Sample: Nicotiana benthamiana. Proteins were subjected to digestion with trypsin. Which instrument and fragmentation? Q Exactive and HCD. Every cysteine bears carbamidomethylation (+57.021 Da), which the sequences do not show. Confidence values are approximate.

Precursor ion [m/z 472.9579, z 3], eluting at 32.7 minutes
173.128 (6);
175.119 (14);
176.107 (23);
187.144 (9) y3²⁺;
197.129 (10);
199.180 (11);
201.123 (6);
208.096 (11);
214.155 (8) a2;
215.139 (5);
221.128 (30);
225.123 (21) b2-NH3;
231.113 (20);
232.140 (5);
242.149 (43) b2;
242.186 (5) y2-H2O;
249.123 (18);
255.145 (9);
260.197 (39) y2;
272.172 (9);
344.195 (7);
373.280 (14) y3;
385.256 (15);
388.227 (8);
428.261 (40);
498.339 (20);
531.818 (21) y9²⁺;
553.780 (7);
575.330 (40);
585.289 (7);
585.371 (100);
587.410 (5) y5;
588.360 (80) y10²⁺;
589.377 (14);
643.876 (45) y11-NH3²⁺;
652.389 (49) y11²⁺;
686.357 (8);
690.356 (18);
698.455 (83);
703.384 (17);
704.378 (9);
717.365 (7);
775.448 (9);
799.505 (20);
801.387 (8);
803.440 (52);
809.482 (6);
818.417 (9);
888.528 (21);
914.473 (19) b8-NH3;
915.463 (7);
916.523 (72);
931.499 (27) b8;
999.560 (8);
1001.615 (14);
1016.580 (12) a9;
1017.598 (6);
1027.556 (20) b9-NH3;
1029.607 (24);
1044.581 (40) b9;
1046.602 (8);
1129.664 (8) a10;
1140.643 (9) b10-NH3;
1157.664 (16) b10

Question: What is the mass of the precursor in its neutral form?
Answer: 1415.852 Da, which is the difference m/z − 1.00728 multiplied by 3.

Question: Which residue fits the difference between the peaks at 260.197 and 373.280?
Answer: Difference 113.083, in line with leucine or isoleucine (L/I) (residue mass 113.084).

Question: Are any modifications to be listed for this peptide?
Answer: No, none.

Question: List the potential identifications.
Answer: LQLFRGDTILIK
Certainty: 99%

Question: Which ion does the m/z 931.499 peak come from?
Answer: Identity of m/z 931.499: b8 - the first 8 residues (LQLFRGDT), charge 1+.

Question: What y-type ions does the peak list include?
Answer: y2, y3, y5, y9, y10 and y11.

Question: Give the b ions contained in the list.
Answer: b2, b8, b9 and b10.

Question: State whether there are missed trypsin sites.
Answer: 1, C-terminal to R5.